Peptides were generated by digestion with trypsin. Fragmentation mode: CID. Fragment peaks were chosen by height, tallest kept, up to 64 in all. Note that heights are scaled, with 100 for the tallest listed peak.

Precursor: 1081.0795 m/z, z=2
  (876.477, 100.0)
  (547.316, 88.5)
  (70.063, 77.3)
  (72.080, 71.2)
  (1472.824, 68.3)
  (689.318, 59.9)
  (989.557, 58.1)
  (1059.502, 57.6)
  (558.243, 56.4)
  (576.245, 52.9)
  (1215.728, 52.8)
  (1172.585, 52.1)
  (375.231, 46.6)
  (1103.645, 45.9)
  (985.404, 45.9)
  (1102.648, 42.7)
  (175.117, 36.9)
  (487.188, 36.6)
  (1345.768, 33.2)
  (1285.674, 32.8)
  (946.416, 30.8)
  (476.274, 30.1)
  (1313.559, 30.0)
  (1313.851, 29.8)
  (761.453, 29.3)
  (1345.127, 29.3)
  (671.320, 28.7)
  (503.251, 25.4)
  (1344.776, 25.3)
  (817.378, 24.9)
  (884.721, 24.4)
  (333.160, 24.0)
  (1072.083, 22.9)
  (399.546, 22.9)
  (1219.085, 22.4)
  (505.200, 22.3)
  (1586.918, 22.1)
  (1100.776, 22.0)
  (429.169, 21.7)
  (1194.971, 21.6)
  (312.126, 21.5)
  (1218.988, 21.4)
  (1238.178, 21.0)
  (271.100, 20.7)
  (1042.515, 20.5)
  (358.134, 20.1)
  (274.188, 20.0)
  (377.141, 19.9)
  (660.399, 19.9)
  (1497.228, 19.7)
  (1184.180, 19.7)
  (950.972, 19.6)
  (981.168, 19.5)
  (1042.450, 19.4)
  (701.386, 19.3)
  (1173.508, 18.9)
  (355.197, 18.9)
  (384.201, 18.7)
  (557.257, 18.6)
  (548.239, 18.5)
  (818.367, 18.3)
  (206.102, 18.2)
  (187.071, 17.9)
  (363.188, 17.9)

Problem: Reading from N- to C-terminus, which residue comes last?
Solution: Arginine, i.e. R.

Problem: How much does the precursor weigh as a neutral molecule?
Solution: 2160.144 Da, obtained as 2 × (m/z − 1.00728).

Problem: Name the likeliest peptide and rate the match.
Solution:
* AGGGFDAIQELIIDTIATTVR	0.98

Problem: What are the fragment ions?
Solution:
mz,ion
72.080,immonium V
175.117,y1
187.071,DA internal
274.188,y2
375.231,y3
377.141,GGFD internal
476.274,y4
487.188,b6-H2O
505.200,b6
547.316,y5
548.239,a7
576.245,b7
660.399,y6
671.320,b8-H2O
689.318,b8
761.453,y7
817.378,b9
876.477,y8
946.416,b10
989.557,y9
1059.502,b11
1072.083,p-H2O^2
1102.648,y10
1103.645,y10 M+1
1172.585,b12
1215.728,y11
1285.674,b13
1344.776,y12
1345.768,y12 M+1
1472.824,y13